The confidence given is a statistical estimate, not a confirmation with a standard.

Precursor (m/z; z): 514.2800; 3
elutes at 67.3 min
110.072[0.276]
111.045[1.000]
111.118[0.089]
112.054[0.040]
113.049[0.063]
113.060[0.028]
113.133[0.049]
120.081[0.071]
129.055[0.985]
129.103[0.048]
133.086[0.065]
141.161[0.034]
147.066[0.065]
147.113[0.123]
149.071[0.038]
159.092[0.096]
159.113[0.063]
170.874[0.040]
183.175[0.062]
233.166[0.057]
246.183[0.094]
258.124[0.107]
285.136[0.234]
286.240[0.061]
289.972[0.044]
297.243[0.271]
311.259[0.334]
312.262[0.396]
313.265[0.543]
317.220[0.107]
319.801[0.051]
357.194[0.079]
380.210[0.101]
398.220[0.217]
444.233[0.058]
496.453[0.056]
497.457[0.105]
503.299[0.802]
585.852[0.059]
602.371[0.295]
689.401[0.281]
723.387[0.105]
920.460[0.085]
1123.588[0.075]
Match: LFHPLDQSVWAVK picked at isotope +1
Conf.: likely, 65%
Also possible: LFHPLDQ[Deamidated]SVWAVK, long shot, 25%
The extra dalton could be deamidation or an isotope peak.
Precursor neutral mass: 1539.818 Da (M+1 peak)
Identified fragments for the leading candidate:
  110.07 immonium H
  120.08 immonium F
  129.10 y1-H2O
  147.11 y1
  159.09 immonium W
  159.11 y3++
  233.17 a2
  246.18 y2
  317.22 y3
  357.19 internal-VWA
  380.21 b3-H2O
  398.22 b3
  503.30 y4
  602.37 y5
  689.40 y6
  723.39 b6
  920.46 b8-H2O

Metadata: The sample is from Homo sapiens. For digestion, trypsin was used. Fragmentation was done with HCD.